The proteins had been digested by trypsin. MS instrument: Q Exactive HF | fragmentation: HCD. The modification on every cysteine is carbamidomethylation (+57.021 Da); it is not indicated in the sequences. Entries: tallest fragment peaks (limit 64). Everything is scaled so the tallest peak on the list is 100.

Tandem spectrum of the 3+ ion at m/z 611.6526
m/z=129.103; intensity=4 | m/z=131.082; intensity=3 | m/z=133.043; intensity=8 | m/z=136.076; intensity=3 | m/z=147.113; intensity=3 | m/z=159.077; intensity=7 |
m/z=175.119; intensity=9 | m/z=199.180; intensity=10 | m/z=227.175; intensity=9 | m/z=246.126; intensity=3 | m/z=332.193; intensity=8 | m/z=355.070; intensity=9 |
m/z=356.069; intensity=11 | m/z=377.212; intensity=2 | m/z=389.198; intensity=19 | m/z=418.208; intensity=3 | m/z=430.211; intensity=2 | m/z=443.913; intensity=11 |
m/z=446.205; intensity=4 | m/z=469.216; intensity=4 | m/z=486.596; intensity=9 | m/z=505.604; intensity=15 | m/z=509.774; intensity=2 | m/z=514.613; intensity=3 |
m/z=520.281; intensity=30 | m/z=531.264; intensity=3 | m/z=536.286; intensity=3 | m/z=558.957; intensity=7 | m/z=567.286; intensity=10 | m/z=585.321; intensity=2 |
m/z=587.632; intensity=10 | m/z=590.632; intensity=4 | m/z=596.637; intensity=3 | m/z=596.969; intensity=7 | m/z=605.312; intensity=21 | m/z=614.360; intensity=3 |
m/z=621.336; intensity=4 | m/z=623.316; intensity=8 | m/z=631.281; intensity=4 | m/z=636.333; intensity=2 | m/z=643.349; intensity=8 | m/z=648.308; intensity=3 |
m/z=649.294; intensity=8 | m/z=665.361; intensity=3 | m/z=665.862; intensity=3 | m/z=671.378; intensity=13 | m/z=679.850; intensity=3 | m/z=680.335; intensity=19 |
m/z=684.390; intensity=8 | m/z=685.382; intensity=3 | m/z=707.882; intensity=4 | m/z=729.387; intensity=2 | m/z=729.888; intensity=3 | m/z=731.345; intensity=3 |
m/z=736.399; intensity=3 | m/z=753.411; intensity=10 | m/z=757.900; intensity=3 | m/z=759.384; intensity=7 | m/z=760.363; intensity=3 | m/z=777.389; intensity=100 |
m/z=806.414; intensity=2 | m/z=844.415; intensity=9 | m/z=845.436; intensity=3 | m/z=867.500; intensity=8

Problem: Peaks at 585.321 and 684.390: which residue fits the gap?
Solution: The distance between the peaks is 99.069, which fits the residue mass of valine (V), 99.068.

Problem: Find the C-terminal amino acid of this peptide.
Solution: Lysine, written K.

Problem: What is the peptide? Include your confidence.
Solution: LLEATGVCLVPGSGFGQK - very high, 99%

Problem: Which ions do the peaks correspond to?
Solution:
y1-H2O 129.103
int TG-CO 131.082
imm C(cam) 133.043
y1 147.113
int TG 159.077
a2 199.180
b2 227.175
y3 332.193
y8++ 389.198
int GVCL 430.211
int PGSGF 446.205
y5 536.286
b6 585.321
y6-H2O 605.312
y6 623.316
y7 680.335
b7 684.390
y8-H2O 759.384
y8-NH3 760.363
y8 777.389
b8 844.415

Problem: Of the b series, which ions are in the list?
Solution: b2, b6, b7 and b8.